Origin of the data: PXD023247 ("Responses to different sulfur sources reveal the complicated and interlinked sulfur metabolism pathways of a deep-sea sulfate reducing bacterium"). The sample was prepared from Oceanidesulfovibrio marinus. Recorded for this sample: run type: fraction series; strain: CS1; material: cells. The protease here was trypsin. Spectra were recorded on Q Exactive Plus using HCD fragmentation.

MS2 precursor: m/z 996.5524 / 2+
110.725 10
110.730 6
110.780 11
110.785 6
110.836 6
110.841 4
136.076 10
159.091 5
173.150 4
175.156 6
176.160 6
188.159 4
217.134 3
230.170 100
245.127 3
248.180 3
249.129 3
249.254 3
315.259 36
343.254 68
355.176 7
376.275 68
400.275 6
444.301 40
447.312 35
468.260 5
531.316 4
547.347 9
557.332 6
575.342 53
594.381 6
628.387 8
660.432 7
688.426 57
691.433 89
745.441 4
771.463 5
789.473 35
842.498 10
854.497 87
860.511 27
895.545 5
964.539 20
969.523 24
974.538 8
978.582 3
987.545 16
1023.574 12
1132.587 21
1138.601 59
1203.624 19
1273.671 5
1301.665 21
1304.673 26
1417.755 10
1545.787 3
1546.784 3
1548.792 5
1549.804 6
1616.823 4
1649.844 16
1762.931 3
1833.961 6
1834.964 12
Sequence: (tmt)-ITMLTAYDYPFAK(tmt)
Certainty: secure
Modifications: a TMT 6/10/11-plex tag on the N-terminus and a TMT 6/10/11-plex tag on K13; Formula: C89[13C]8H148N16[15N]2O24S; Error: +3.0 ppm; Backbone bonds with an ion: 12 of 12; Observed mass: 1991.090 Da; Stretches of unproven order: none
Peak labels:
110.725 10 none
110.730 6 none
110.780 11 none
110.785 6 none
110.836 6 none
110.841 4 none
136.076 10 imm Y
159.091 5 none
173.150 4 none
175.156 6 none
176.160 6 none
188.159 4 none
217.134 3 int PF-CO
230.170 100 cleaved tag
245.127 3 int PF
248.180 3 none
249.129 3 none
249.254 3 none
315.259 36 a1
343.254 68 b1
355.176 7 none
376.275 68 y1
400.275 6 none
444.301 40 b2
447.312 35 y2
468.260 5 none
531.316 4 none
547.347 9 a3
557.332 6 b3-H2O
575.342 53 b3
594.381 6 y3
628.387 8 none
660.432 7 a4
688.426 57 b4
691.433 89 y4
745.441 4 none
771.463 5 b5-H2O
789.473 35 b5
842.498 10 b6-H2O
854.497 87 y5
860.511 27 b6
895.545 5 none
964.539 20 none
969.523 24 y6
974.538 8 none
978.582 3 none
987.545 16 p-H2O²⁺
1023.574 12 b7
1132.587 21 y7
1138.601 59 b8
1203.624 19 y8
1273.671 5 a9
1301.665 21 b9
1304.673 26 y9
1417.755 10 y10
1545.787 3 b11
1546.784 3 b11 iso1
1548.792 5 y11
1549.804 6 y11 iso1
1616.823 4 b12
1649.844 16 y12
1762.931 3 none
1833.961 6 none
1834.964 12 none